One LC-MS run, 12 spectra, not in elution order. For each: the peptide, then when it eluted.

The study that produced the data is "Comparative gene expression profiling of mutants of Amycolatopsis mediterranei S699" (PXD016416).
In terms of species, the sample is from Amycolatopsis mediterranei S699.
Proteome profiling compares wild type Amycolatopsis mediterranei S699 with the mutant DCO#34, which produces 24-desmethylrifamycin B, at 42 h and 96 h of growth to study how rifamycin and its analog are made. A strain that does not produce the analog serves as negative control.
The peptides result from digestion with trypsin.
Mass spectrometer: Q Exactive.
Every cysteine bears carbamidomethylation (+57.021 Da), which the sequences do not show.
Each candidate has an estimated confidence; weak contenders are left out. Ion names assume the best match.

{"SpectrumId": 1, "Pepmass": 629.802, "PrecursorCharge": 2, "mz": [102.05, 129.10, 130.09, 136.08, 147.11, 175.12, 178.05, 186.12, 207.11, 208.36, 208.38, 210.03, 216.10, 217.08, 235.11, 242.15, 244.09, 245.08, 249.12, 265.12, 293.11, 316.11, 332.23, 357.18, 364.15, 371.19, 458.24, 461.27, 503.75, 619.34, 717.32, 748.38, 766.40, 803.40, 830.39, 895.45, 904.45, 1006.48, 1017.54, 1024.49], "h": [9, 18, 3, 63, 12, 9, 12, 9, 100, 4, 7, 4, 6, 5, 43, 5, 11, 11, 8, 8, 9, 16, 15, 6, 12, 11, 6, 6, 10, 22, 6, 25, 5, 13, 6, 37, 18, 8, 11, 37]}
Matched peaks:
y1 147.11
y3 332.23
y4 461.27
y6 619.34
y7 748.38
y8 895.45
y9 1024.49
b2 235.11
b3 364.15
y1-H2O 129.10
y1-NH3 130.09
y9-H2O 1006.48
y9-H2O++ 503.75
a2 207.11
internal-GK 186.12
internal-ES 217.08
internal-YE-CO 265.12
internal-YE 293.11
imm. E 102.05
imm. Y 136.08
Proposed peptide: AYEFESAEGKK
Confidence: 0.99
Alternative assignments: none
RT: 26.9 min

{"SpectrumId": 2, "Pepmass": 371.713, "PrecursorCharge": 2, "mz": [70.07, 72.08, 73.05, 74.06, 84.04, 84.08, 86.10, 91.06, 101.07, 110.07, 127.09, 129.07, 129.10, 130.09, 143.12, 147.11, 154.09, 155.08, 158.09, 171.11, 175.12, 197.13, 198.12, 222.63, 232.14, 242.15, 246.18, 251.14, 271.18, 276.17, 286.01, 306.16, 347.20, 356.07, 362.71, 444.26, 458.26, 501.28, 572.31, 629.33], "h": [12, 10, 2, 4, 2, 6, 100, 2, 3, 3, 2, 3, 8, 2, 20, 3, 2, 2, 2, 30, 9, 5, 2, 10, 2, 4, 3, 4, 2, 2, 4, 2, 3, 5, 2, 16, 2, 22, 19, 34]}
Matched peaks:
y1 175.12
y2 276.17
y3 347.20
y4 444.26
y4++ 222.63
y5 501.28
y5++ 251.14
y6 572.31
y7 629.33
b2 171.11
b3 242.15
y1-NH3 158.09
y7-H2O++ 306.16
a2 143.12
parent-H2O++ 362.71
internal-GA-CO 101.07
internal-GP-CO 127.09
internal-GA 129.07
internal-GP 155.08
imm. P 70.07
imm. T 74.06
imm. L/I 86.10
Proposed peptide: LGAGPATR
Confidence: 0.99
Alternative assignments: none
RT: 27.9 min

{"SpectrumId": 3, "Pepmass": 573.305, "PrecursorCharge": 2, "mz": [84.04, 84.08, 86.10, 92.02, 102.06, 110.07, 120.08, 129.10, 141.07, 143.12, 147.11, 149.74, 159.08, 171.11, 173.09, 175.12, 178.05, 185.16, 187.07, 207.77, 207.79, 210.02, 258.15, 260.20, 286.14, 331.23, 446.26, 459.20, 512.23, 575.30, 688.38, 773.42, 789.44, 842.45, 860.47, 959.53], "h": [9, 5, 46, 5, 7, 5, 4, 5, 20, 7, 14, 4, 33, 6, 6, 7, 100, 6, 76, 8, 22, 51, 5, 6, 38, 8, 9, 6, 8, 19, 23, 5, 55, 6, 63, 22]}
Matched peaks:
y1 147.11
y2 260.20
y3 331.23
y4 446.26
y5 575.30
y6 688.38
y7 789.44
y8 860.47
y9 959.53
b2 187.07
b3 286.14
y1-H2O 129.10
y8-H2O 842.45
a2 159.08
a3 258.15
internal-VA-CO 143.12
internal-VA 171.11
internal-AT 173.09
internal-TLED 459.20
imm. E-H2O 84.04
imm. K-NH3 84.08
imm. L/I 86.10
imm. E 102.06
Proposed peptide: GEVATLEDALK
Confidence: 0.99
Alternative assignments: none
RT: 42.1 min

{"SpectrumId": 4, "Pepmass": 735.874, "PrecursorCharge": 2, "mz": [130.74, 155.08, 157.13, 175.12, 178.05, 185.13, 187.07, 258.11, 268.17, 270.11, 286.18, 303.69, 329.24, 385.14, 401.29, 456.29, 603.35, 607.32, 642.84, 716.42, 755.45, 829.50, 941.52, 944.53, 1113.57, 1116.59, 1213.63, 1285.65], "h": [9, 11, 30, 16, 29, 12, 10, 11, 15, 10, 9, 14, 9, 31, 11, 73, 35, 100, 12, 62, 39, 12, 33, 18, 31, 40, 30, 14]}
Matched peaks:
y1 175.12
y3 401.29
y5 603.35
y6 716.42
y7 829.50
y8 944.53
y10 1116.59
y11 1213.63
y11++ 607.32
y12++ 642.84
b2 187.07
b3 258.11
internal-PG 155.08
internal-PGD 270.11
internal-PGDD 385.14
Proposed peptide: ADAPGDDIISDLLR
Confidence: 0.99
Alternative assignments: none
RT: 54.3 min

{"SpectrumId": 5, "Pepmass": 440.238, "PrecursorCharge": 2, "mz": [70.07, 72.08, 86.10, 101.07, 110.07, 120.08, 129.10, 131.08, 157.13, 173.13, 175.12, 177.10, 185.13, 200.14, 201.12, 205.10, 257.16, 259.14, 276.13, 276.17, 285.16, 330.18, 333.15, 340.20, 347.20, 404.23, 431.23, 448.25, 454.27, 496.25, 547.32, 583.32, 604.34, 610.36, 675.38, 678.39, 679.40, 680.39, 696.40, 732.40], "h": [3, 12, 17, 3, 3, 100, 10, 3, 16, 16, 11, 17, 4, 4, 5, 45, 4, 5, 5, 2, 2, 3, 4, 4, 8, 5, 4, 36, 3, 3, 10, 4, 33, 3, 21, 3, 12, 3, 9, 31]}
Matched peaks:
y1 175.12
y2 276.17
y3 347.20
y4 448.25
y5 547.32
y6 604.34
y7 675.38
y8 732.40
b2 205.10
b3 276.13
b4 333.15
y2-NH3 259.14
y3-NH3 330.18
a2 177.10
parent-H2O++ 431.23
internal-VT-CO 173.13
internal-VT 201.12
internal-GAGV 285.16
imm. V 72.08
imm. F 120.08
Proposed peptide: FGAGVTATR
Confidence: 0.99
Alternative assignments: none
RT: 27.9 min

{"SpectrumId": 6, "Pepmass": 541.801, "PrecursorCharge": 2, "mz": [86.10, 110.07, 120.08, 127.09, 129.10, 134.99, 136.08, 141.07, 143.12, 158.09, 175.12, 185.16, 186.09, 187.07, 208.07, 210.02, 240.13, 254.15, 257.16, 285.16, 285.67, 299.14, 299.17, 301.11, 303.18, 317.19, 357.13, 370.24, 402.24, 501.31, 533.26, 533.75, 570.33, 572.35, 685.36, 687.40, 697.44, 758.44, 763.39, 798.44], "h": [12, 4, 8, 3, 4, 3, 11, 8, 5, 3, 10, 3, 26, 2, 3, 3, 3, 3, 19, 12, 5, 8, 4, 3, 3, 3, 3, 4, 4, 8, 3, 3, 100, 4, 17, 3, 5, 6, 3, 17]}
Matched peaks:
y1 175.12
y3 317.19
y6 570.33
y6++ 285.67
y7 685.36
y8 798.44
b3 186.09
b4 285.16
a3 158.09
a4 257.16
internal-PGV 254.15
internal-GVAA 299.17
imm. L/I 86.10
Proposed peptide: GGAVLDPGVAAR
Confidence: 0.99
Alternative assignments: none
RT: 38.5 min

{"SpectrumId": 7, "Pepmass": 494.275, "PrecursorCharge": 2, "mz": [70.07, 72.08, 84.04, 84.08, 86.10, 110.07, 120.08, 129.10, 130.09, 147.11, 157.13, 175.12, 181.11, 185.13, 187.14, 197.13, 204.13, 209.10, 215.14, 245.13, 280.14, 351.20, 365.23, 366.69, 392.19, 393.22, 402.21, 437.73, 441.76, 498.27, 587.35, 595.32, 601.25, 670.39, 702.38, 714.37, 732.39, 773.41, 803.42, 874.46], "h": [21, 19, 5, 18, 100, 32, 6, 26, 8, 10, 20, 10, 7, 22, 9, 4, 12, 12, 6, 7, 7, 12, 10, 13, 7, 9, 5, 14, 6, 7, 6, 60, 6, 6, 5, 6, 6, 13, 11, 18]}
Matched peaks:
y1 147.11
y2 204.13
y3 351.20
y4 498.27
y5 595.32
y6 732.39
y6++ 366.69
y7 803.42
y7++ 402.21
y8 874.46
y8++ 437.73
b2 185.13
b4 393.22
y1-H2O 129.10
y1-NH3 130.09
a2 157.13
a4 365.23
internal-AH-CO 181.11
internal-AH 209.10
internal-PF 245.13
internal-AAH 280.14
internal-PFF 392.19
imm. P 70.07
imm. K-NH3 84.08
imm. L/I 86.10
imm. H 110.07
imm. F 120.08
Proposed peptide: IAAHPFFGK
Confidence: 0.99
Alternative assignments: none
RT: 44.7 min

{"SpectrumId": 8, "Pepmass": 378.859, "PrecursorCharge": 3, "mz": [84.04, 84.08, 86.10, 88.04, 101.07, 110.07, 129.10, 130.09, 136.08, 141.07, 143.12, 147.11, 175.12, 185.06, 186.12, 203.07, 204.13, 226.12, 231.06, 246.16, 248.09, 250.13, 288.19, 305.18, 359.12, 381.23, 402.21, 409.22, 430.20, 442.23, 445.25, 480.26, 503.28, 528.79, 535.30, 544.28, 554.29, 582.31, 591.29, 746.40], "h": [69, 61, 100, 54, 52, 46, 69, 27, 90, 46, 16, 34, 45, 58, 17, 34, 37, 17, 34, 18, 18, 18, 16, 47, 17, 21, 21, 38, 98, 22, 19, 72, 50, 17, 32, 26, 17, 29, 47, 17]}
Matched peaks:
y1 175.12
y2 246.16
y3 409.22
y4 480.26
b4 430.20
y5-NH3 591.29
a4 402.21
imm. Q-NH3 84.04
imm. D 88.04
imm. Q 101.07
imm. Y 136.08
Proposed peptide: ARDSPQAYAR
Confidence: 0.99
Alternative assignments: none
RT: 22.7 min

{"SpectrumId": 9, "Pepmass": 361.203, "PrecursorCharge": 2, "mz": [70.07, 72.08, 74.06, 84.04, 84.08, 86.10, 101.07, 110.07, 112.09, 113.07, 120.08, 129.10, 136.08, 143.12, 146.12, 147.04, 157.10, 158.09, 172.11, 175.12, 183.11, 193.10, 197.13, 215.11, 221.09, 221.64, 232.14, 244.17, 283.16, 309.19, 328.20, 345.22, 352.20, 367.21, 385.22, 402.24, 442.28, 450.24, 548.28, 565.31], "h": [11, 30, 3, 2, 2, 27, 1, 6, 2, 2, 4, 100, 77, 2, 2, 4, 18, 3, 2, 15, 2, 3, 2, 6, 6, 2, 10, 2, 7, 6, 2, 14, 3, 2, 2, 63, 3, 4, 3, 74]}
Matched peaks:
y1 175.12
y2 232.14
y3 345.22
y4 402.24
y5 565.31
y5++ 283.16
b2 157.10
y1-NH3 158.09
y2-NH3 215.11
y3-NH3 328.20
y4-NH3 385.22
y5-NH3 548.28
a2 129.10
parent-H2O++ 352.20
internal-YG-CO 193.10
internal-YG 221.09
imm. V 72.08
imm. L/I 86.10
imm. R-NH3 112.09
imm. Y 136.08
Proposed peptide: GVYGIGR
Confidence: 0.99
Alternative assignments: none
RT: 29.8 min

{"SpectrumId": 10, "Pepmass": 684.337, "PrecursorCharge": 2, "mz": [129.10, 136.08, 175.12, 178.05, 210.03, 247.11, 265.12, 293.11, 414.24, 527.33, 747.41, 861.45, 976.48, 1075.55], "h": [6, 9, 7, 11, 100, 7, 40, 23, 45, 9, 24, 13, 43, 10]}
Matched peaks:
y1 175.12
y4 414.24
y5 527.33
y7 747.41
y8 861.45
y9 976.48
y10 1075.55
b2 293.11
a2 265.12
imm. Y 136.08
Proposed peptide: EYVDNGYLPAAR
Confidence: 0.90
Alternative assignments: none
RT: 37.2 min

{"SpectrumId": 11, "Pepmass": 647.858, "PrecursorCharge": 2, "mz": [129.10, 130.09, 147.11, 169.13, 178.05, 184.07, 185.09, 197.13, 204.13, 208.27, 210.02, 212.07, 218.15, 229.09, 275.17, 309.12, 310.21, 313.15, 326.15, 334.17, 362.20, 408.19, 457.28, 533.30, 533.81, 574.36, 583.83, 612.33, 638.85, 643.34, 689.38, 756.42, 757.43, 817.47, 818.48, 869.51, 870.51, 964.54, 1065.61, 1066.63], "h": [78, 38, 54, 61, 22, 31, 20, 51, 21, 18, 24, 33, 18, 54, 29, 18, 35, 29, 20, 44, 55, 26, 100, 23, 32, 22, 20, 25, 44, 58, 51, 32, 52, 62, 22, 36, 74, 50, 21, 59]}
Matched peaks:
y1 147.11
y2 218.15
y3 275.17
y4 362.20
y6 574.36
y7 689.38
y8 817.47
y9 964.54
y10++ 533.30
y11++ 583.83
y12++ 612.33
y1-H2O 129.10
y1-NH3 130.09
y5-H2O 457.28
b4-H2O 313.15
parent-H2O++ 638.85
Proposed peptide: AGTTFKDVISGAK
Confidence: 0.90
Alternative assignments: none
Likely also present: NNPVLIGEPGVGK, charge 2, m/z 647.36; its peaks: y2 204.13, b2 229.09, b3 326.15, y7 643.34, y8 756.42, y9 869.51
RT: 43.8 min

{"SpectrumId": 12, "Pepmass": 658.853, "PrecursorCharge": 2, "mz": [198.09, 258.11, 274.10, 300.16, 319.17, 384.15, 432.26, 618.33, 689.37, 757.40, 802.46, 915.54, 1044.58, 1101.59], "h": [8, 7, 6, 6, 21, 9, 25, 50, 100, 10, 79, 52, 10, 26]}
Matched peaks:
y3 319.17
y4 432.26
y5 618.33
y6 689.37
y7 802.46
y8 915.54
y9 1044.58
y10 1101.59
b3-H2O 198.09
b5-H2O 384.15
internal-AGE 258.11
internal-GEL 300.16
Proposed peptide: GSAGELLAWLSGR
Confidence: 0.99
Alternative assignments: none
RT: 55.6 min